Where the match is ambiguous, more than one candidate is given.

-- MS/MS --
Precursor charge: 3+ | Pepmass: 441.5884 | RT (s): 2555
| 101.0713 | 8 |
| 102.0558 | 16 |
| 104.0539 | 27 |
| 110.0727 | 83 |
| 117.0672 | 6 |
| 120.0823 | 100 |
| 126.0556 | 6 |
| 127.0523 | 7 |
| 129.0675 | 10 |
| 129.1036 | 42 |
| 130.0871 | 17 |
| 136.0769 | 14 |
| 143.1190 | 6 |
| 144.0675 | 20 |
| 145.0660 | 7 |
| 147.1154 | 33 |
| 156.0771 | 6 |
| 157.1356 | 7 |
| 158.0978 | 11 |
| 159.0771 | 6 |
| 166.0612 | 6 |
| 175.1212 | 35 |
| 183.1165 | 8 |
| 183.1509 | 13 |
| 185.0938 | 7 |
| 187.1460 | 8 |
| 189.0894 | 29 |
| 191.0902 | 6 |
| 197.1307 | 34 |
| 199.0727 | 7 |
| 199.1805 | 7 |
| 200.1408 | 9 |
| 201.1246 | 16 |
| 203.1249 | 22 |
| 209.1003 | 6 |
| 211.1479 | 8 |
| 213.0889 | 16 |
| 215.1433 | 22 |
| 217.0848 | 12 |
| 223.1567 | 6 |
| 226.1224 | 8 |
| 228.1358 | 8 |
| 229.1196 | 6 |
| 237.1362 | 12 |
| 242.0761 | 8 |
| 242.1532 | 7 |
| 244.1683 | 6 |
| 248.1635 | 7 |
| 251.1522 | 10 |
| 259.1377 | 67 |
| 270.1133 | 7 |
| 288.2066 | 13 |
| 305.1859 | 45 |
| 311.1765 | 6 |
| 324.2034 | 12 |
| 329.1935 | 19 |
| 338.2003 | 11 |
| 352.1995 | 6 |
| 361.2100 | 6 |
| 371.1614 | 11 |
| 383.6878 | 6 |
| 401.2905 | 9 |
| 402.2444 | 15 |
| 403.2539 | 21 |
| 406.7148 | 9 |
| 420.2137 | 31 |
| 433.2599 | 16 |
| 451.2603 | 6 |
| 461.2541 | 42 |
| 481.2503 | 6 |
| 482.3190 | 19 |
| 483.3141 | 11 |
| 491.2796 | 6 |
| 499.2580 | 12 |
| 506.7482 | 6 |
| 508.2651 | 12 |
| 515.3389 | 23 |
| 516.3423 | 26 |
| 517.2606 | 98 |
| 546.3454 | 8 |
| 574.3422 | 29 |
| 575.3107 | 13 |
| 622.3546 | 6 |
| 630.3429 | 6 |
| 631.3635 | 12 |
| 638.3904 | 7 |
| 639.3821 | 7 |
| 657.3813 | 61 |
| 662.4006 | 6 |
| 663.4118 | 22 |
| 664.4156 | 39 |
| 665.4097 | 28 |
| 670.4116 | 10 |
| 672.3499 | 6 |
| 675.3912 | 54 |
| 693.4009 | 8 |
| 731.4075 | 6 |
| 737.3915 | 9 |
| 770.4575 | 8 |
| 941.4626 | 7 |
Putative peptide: EIVHLTLPDGTK
Est. probability: 99%
Precursor mass error: +14.5 ppm
Share of listed intensity explained: 40%
Bonds covered: 8 of 11
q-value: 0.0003
Organism: Homo sapiens
Neutral mass: 1321.743 Da
Termini: one end was not made by the enzyme
Order not shown by the fragments: E1-V3, H4-L5
Peak labels: 147.1154: y1, 248.1635: y2, 305.1859: y3, 420.2137: y4, 517.2606: y5, 259.1377: y5++, 731.4075: y7, 491.2796: y9++, 693.4009: b6, 129.1036: y1-H2O, 130.0871: y1-NH3, 499.2580: y5-H2O, 461.2541: b4-H2O, 574.3422: b5-H2O, 675.3912: b6-H2O, 338.2003: b6-H2O++, 102.0558: a1, 215.1433: a2, 665.4097: a6, 270.1133: internal PDG, 352.1995: internal HLT, 371.1614: internal PDGT, 110.0727: immonium H

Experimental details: Species sampled: Homo sapiens. The proteins had been digested by trypsin. Acquisition: HCD on Q Exactive.